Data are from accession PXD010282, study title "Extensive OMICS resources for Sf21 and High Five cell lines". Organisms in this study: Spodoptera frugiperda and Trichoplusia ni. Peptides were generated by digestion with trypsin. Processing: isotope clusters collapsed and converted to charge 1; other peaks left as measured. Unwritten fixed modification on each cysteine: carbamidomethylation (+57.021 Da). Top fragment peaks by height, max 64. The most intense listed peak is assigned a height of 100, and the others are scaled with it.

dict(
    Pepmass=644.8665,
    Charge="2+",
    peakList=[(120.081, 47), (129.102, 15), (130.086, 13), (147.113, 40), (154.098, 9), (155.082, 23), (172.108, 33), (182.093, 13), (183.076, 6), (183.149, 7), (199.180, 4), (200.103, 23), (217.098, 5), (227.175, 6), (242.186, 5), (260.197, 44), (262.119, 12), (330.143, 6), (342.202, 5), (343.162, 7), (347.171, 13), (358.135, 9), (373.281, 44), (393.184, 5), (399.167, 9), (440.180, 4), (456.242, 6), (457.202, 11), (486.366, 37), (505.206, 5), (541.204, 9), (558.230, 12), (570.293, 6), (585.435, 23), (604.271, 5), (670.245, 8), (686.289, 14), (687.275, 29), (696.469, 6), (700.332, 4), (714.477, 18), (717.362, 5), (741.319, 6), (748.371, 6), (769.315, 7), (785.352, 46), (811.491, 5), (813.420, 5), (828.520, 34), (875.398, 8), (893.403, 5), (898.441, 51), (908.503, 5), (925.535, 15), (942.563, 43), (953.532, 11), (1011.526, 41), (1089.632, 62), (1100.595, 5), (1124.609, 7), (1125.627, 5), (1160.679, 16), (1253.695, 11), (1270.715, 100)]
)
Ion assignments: y1 +K at 147.113 | y2 +L at 260.197 | y3 +L at 373.281 | y4 +I at 486.366 | y5 +V at 585.435 | y6 +E at 714.477 | y7 +N at 828.520 | y8 +N at 942.563 | y9 +F at 1089.632 | y10 +A at 1160.679 | b2 +QA at 200.103 | b3 +F at 347.171 | y1-H2O at 129.102 | y1-NH3 at 130.086 | y2-H2O at 242.186 | y6-H2O at 696.469 | y7-NH3 at 811.491 | y8-NH3 at 925.535 | b2-H2O at 182.093 | b2-NH3 at 183.076 | b3-NH3 at 330.143 | b5-NH3 at 558.230 | b6-H2O at 686.289 | b6-NH3 at 687.275 | b7-H2O at 785.352 | b8-H2O at 898.441 | b9-H2O at 1011.526 | b10-H2O at 1124.609 | a2 at 172.108 | int. IL-CO at 199.180 | int. IL at 227.175 | int. FN at 262.119 | int. EVI at 342.202 | int. NEV at 343.162 | int. NNE at 358.135 | int. NNEV at 457.202 | int. FNNE at 505.206 | Imm-F at 120.081
Potential peptides:
#1 QAFNNEVILLK, 0.99
Molecular formula: C59H97N15O17; Theoretical neutral mass: 1287.7187 Da; Matched intensity: 75%; Bonds covered: 10 of 10; Measured neutral mass: 1287.718 Da; Order not shown by the fragments: none